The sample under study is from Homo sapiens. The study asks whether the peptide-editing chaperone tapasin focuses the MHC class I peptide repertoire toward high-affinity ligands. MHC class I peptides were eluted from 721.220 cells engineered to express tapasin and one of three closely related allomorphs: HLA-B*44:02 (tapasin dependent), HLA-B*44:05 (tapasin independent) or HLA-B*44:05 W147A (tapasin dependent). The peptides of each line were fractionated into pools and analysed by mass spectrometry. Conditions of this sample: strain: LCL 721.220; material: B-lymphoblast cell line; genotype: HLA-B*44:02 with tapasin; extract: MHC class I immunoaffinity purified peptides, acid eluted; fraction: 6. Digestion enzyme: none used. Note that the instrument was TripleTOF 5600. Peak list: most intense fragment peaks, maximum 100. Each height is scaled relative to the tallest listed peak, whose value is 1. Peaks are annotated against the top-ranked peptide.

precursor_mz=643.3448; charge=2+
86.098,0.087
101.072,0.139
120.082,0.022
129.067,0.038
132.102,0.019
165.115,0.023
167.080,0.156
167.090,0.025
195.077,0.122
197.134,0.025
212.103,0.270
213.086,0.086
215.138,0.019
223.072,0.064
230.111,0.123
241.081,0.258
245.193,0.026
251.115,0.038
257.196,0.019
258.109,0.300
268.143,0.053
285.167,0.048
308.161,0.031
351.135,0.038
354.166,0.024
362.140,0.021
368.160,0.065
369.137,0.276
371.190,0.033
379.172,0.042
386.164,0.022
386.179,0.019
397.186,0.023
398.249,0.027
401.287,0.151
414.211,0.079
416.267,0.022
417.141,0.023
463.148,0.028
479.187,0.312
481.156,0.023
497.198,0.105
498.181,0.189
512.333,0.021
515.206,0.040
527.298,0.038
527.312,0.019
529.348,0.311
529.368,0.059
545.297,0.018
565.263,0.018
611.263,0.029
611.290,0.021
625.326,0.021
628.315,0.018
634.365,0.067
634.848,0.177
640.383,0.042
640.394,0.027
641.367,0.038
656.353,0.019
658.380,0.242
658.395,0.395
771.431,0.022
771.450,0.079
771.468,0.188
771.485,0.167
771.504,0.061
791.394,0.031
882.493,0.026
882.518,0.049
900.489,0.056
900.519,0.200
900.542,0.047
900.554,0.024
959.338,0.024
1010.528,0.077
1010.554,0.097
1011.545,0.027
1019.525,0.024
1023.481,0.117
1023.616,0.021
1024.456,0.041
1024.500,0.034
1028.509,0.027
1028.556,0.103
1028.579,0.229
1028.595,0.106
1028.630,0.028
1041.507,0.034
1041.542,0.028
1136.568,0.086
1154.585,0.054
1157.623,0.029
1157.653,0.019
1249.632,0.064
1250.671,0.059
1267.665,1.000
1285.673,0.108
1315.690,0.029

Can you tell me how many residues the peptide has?
It contains 10 residues.

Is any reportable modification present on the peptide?
Nope.

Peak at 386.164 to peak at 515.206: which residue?
The gap equals 129.042 and corresponds to glutamate (E), which has a residue mass of 129.043.

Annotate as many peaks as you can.
658.395: y5, 529.348: y4, 258.109: b2, 369.137: b3-NH3, 241.081: b2-NH3, 1028.579: y8, 900.519: y7, 498.181: b4-NH3, 771.468: y6, 401.287: y3, 101.072: a1, 230.111: a2, 1023.481: b8-H2O, 1285.673: parent, 497.198: b4-H2O, 1010.554: y8-H2O, 86.098: L/I immonium, 1136.568: b9-H2O, 414.211: internal-EQR, 368.160: b3-H2O, 1154.585: b9, 285.167: internal-QR, 640.383: y5-H2O, 1024.456: b8-NH3, 515.206: b4, 527.298: internal-IEQR, 641.367: y5-NH3, 1041.507: b8, 611.263: b5-NH3, 1157.623: y9, 1011.545: y8-NH3, 882.493: y7-H2O, 386.164: b3, 132.102: y1

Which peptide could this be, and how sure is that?
QEQEIEQRLL
ID confidence: 0.99

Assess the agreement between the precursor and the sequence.
The theoretical m/z is 643.3410, which gives an error of +6.0 ppm.

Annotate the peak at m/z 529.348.
It is y4 at m/z 529.348: the last 4 residues (QRLL), charge 1+.

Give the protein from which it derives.
Transcriptional repressor p66-alpha (GATAD2A, Q86YP4), residues 468 to 477.